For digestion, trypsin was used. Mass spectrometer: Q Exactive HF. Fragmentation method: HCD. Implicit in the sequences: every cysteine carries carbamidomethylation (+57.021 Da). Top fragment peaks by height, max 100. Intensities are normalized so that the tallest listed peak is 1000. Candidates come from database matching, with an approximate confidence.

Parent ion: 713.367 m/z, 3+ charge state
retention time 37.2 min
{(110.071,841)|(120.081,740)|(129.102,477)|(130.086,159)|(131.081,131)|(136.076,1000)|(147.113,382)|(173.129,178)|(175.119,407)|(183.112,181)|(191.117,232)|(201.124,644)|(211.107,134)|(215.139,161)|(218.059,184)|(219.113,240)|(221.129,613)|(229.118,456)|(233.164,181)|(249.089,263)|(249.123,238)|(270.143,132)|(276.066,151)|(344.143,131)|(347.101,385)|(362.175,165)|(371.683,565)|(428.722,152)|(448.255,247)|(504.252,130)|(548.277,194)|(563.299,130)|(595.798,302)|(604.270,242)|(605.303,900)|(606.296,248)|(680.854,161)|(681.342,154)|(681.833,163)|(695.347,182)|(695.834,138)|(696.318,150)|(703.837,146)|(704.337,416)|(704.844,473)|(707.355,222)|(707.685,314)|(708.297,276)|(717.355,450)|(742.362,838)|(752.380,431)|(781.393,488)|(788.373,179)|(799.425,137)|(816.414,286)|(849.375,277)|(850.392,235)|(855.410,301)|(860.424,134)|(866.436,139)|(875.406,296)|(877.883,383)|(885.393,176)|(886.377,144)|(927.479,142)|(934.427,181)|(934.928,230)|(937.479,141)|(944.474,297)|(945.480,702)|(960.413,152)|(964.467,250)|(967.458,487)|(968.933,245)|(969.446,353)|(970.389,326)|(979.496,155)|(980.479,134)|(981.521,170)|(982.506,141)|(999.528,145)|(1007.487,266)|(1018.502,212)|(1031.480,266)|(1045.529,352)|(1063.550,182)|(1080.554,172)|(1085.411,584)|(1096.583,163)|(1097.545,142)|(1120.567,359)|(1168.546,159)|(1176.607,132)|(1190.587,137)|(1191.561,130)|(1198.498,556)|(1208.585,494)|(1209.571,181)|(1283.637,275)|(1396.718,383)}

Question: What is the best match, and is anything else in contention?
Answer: TFSDGRPVFIYLHGNTGTR (firm, 99%)

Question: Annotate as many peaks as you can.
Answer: immonium H (110.071) | immonium F (120.081) | immonium Y (136.076) | y1 (175.119) | a2 (221.129) | b2 (249.123) | y7 2+ (371.683) | b9 2+ (504.252) | y5 (548.277) | y6 (605.303) | y12-NH3 2+ (680.854) | prec-H2O 3+ (707.355) | prec-NH3 3+ (707.685) | y7 (742.362) | b8 (860.424) | y17 2+ (945.480) | a9 (979.496) | b9 (1007.487) | y9 (1018.502) | b10 (1120.567) | b11 (1283.637) | b12 (1396.718)

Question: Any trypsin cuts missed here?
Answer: No.

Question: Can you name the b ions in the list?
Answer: b2, b8, b9, b10, b11 and b12.